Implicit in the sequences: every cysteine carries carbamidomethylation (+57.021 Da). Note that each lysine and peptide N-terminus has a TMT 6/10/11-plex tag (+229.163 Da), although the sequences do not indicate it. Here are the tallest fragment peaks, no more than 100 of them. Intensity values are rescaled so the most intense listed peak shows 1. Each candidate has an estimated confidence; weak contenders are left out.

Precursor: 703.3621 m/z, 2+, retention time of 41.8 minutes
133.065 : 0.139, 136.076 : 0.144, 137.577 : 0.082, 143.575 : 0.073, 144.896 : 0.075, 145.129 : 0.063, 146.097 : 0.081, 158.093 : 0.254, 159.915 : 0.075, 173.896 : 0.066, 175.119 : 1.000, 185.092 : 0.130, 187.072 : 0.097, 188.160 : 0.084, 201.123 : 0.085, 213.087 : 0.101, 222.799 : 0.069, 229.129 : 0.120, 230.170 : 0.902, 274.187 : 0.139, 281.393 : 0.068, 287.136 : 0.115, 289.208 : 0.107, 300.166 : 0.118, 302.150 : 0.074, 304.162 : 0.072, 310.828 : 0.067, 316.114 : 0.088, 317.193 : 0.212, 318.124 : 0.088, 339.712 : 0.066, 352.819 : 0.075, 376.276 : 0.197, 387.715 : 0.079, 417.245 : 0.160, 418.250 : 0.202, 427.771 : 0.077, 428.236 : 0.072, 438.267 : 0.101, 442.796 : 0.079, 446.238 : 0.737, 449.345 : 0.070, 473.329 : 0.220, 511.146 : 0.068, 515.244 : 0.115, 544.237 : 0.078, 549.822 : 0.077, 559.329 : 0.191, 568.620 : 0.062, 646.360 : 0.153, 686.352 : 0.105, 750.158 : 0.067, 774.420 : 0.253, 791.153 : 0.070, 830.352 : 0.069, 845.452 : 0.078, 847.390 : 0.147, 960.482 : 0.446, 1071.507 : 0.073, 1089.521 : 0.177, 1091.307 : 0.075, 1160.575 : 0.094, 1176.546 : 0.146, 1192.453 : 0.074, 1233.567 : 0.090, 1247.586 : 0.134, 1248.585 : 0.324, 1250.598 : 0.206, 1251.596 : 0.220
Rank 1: SELSGAADEAAR
Reliability: 99%
Modifications: only the fixed ones
Molecular formula: C54[13C]4H97N16[15N]O23
Calculated mass: 1404.7048 Da
Matched intensity: 47%
Bonds covered: 7 of 11
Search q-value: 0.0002
Organism: Mus musculus
Observed mass: 1404.710 Da
Specificity: one end was not made by the enzyme
Order not fixed by the main ion series: S1-L3, G5-A6
Ion assignments:
- y1-NH3, 158.093
- y1, 175.119
- internal AD, 187.072
- internal LS, 201.123
- y2-NH3, 229.129
- tag ion, 230.170
- internal SGAA, 287.136
- a1, 289.208
- y3-NH3, 300.166
- internal ADE, 316.114
- y3, 317.193
- a2, 418.250
- b2-H2O, 428.236
- y5-NH3, 544.237
- b3, 559.329
- b4, 646.360
- b6, 774.420
- b7, 845.452
- y9, 847.390
- b8, 960.482
- b9-H2O, 1071.507
- b9, 1089.521

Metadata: Taxonomy: Mus musculus. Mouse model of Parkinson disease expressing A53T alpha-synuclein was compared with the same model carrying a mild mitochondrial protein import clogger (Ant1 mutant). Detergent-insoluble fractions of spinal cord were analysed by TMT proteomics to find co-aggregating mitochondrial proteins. Recorded for this sample: material: spinal cord, Triton X-100 insoluble fraction; extract: 0.5% Triton X-100 insoluble fraction. Protease used: trypsin. Spectrometer: Orbitrap Fusion Lumos.